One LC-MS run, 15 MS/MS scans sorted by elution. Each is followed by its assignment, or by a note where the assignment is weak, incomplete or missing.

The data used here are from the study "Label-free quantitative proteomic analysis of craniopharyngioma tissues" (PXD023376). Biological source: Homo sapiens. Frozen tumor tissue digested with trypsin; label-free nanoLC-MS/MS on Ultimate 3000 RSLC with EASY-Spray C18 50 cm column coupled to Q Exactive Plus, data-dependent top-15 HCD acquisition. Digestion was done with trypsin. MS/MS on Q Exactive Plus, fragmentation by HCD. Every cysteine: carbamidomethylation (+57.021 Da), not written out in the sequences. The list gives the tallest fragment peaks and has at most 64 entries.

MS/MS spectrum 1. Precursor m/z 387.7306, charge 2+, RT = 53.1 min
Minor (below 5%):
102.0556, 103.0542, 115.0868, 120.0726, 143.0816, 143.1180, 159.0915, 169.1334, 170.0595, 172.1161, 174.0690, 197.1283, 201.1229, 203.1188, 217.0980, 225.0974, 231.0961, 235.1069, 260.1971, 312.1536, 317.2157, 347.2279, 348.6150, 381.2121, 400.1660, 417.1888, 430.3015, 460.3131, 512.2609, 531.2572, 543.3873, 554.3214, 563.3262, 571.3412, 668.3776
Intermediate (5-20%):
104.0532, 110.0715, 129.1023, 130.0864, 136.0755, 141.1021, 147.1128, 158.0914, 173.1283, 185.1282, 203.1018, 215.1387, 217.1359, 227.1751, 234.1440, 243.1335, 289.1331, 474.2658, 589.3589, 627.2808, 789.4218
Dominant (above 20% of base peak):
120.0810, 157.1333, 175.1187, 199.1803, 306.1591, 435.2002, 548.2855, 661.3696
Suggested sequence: LLCGAIK
Estimated confidence: very low
Neutral mass: 773.447 Da
Assigned peaks:
y1-H2O 129.1023
y1-NH3 130.0864
y1 147.1128
a2 199.1803
b2 227.1751
y2 260.1971
y5-NH3 531.2572
y5 548.2855
y6 661.3696

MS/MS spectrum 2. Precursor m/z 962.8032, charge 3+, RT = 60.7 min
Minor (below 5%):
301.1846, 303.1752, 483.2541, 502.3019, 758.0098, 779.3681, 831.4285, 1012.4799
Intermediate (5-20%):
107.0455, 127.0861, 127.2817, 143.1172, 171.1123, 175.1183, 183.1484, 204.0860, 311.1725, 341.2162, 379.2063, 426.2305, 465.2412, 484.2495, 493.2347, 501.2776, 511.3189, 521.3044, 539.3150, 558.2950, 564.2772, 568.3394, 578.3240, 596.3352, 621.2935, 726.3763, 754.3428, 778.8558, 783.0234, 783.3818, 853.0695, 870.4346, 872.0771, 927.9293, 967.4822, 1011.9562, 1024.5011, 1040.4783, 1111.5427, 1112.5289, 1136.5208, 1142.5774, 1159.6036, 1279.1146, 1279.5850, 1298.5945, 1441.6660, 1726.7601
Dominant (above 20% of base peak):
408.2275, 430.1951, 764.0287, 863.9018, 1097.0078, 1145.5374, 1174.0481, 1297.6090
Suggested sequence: none found
Neutral mass: 2885.388 Da

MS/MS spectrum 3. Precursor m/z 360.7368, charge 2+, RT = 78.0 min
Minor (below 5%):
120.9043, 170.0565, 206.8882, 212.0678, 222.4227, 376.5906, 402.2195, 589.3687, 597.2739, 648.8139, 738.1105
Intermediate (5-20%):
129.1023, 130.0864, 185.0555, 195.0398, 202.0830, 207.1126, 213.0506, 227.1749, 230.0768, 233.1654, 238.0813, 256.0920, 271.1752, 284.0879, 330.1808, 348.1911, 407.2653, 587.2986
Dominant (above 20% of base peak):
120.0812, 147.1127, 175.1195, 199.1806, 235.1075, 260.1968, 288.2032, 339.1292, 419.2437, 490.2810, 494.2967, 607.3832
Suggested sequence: unassigned
Neutral mass: 719.459 Da

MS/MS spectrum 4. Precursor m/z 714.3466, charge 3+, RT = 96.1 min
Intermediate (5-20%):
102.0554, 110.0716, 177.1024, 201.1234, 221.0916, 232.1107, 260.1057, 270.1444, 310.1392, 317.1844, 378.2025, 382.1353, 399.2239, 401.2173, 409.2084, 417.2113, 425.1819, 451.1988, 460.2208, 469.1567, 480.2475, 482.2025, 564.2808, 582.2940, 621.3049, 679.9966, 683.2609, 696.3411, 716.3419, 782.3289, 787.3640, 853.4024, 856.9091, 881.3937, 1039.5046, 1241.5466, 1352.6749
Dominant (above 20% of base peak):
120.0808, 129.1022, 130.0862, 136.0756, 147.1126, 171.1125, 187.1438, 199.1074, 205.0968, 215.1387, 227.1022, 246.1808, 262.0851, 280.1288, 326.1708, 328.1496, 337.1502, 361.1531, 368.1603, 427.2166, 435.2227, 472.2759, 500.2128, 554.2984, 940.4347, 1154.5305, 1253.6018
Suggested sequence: unknown
Neutral mass: 2140.018 Da

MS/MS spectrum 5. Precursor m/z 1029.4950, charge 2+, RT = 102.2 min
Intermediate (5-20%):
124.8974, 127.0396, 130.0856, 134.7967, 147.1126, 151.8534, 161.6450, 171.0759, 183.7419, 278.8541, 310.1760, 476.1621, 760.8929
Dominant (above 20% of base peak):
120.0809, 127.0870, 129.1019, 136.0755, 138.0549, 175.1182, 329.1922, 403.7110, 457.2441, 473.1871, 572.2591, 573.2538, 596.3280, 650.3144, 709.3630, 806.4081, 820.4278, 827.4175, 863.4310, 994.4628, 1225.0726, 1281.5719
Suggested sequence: unassigned
Neutral mass: 2056.975 Da

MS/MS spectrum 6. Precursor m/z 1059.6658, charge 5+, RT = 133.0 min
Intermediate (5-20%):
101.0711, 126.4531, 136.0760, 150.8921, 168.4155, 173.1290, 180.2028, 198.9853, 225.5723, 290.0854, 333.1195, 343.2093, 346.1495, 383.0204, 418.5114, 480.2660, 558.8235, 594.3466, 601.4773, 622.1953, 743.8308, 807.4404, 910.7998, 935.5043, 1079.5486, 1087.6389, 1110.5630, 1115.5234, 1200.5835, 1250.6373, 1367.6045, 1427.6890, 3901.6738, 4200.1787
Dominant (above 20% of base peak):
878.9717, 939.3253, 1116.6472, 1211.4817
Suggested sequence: none found
Neutral mass: 5293.293 Da

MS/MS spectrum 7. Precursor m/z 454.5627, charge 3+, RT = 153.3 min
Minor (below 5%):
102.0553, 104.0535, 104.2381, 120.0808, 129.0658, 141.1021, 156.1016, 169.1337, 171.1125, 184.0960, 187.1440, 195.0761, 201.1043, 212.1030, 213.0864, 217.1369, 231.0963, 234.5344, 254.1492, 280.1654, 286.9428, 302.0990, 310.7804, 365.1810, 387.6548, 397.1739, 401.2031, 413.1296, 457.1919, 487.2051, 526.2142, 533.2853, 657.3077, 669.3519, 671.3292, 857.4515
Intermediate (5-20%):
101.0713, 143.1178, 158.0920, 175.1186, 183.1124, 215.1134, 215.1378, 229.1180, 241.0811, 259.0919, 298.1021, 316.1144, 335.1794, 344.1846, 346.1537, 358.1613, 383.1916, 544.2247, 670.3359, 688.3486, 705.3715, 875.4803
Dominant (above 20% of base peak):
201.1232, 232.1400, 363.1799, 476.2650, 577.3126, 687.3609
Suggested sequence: DLEEGIQTLMGR
Estimated confidence: very high
Elemental formula: C56H96N16O21S
Neutral mass: 1360.666 Da
Order not fixed by the main ion series: D1-L2
Assigned peaks:
Imm-Q 101.0713
Imm-E 102.0553
Imm-M 104.0535
GI-CO internal 143.1178
y1-NH3 158.0920
GI internal 171.1125
y1 175.1186
TL-CO internal 187.1440
a2 201.1232
y2-NH3 215.1134
TL internal 215.1378
b2 229.1180
EE-CO internal 231.0963
y2 232.1400
EE-H2O internal 241.0811
EE internal 259.0919
EEG-H2O internal 298.1021
EEG internal 316.1144
y6-H2O 2+ 344.1846
y3-NH3 346.1537
b3 358.1613
y3 363.1799
y4 476.2650
b4 487.2051
b5-H2O 526.2142
b5 544.2247
y5 577.3126
b6 657.3077
y6-H2O 687.3609
y6-NH3 688.3486
y6 705.3715
y8 875.4803

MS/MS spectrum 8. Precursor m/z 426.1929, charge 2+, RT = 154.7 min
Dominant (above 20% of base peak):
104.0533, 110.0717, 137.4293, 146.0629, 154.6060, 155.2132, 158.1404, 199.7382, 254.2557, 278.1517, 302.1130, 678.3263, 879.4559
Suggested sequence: none found
Neutral mass: 850.371 Da

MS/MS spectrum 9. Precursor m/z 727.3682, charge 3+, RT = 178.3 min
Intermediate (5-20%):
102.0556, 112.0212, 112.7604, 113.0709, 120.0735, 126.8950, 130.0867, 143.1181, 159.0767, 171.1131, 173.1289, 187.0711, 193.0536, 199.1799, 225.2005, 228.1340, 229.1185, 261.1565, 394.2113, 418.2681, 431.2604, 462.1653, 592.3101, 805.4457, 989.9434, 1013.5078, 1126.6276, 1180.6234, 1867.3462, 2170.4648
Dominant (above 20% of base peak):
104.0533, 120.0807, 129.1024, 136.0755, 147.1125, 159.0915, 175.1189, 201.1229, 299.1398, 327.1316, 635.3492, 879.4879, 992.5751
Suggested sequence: none found
Neutral mass: 2179.083 Da

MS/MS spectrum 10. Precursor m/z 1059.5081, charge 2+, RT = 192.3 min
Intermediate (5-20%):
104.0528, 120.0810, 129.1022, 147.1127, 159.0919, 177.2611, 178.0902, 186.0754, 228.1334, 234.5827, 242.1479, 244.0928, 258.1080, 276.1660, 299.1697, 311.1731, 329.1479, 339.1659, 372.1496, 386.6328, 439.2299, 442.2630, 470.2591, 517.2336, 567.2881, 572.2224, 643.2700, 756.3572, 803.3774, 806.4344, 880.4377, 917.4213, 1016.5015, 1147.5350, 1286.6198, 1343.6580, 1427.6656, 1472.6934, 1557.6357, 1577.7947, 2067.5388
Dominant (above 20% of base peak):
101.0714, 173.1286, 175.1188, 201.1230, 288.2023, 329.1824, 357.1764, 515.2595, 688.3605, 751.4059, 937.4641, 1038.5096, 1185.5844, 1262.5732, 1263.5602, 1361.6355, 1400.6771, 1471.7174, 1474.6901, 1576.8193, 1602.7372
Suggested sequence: no confident match
Neutral mass: 2117.002 Da

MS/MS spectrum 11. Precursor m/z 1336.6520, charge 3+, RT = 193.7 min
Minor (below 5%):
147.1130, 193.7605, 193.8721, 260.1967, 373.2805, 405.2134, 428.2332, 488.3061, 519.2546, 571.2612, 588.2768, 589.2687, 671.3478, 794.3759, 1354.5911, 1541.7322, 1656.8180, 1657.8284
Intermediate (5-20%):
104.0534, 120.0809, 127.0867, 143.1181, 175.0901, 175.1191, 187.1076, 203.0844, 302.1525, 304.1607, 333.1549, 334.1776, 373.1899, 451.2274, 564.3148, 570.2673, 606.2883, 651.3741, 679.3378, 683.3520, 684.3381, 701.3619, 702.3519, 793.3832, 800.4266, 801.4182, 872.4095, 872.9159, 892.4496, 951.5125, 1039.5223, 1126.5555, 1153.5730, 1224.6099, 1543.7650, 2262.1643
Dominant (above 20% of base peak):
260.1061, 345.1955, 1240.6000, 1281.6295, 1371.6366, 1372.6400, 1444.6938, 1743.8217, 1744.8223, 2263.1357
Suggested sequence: no peptide assigned
Neutral mass: 4006.934 Da

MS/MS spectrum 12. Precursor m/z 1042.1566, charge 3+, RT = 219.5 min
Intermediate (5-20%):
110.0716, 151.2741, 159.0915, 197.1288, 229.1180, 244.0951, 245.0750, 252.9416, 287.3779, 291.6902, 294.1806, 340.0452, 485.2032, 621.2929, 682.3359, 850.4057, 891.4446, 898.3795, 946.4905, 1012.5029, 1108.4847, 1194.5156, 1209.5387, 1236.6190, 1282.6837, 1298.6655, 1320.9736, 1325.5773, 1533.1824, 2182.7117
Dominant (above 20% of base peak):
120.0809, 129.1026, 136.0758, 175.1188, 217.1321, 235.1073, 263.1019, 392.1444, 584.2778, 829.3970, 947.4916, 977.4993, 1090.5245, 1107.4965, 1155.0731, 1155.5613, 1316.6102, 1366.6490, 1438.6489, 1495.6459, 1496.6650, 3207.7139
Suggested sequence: no peptide assigned
Neutral mass: 3123.448 Da

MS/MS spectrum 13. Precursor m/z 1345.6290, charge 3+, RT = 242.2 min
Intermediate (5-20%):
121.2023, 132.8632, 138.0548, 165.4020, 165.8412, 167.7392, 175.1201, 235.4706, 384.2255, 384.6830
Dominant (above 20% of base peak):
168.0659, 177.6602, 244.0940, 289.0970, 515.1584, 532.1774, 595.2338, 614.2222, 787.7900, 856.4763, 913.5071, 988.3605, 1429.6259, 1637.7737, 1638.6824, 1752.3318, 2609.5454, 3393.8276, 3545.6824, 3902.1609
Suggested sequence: not identified
Neutral mass: 4033.865 Da

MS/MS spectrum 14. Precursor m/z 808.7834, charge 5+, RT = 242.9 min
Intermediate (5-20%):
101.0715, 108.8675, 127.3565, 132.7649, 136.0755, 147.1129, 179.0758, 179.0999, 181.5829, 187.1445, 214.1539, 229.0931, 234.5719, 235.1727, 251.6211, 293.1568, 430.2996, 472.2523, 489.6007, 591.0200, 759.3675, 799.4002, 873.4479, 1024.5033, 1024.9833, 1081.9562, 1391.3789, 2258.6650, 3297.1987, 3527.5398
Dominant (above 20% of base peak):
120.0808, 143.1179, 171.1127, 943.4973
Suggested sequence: unknown
Neutral mass: 4038.881 Da

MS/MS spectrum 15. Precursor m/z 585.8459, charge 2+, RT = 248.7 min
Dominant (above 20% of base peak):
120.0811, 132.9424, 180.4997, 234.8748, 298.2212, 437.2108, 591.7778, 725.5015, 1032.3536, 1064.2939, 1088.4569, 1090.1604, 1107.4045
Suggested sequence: ETSAGKVIPLR
Estimated confidence: low
Neutral mass: 1169.677 Da
Assigned peaks:
y6 725.5015